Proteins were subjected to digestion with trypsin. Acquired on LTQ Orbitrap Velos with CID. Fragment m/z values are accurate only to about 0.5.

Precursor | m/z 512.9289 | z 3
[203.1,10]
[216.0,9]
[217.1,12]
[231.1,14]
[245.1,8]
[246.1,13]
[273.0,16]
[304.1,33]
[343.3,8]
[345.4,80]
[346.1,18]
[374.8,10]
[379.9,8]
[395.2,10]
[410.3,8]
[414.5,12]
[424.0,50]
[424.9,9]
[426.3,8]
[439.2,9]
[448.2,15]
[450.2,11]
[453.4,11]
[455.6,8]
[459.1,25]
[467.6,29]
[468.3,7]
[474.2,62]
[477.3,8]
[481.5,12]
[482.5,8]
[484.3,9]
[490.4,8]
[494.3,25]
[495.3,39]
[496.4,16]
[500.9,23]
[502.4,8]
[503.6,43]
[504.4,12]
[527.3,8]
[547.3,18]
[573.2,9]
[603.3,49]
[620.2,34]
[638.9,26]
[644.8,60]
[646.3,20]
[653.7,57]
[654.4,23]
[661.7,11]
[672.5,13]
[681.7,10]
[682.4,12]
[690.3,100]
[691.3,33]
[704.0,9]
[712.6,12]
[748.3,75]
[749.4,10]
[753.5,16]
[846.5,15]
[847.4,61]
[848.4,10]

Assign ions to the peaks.
246.1 y2, 474.2 y4, 603.3 y5, 690.3 y6, 395.2 y7^2, 653.7 y12^2, 231.1 b2, 620.2 b5, 748.3 b7, 374.8 b7^2, 847.4 b8, 646.3 b12^2, 681.7 b13^2, 203.1 a2, 424.0 y8^2 or b8^2, 749.4 b7 isotope, 848.4 b8 isotope

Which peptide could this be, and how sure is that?
VMFEIAGVSEEVAR (99%)

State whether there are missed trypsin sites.
None were missed.

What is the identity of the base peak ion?
m/z 690.3 represents y6, namely the last 6 residues (SEEVAR), charge 1+.

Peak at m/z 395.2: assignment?
The annotation at m/z 395.2 is y7^2, which stands for the last 7 residues (VSEEVAR), charge 2+.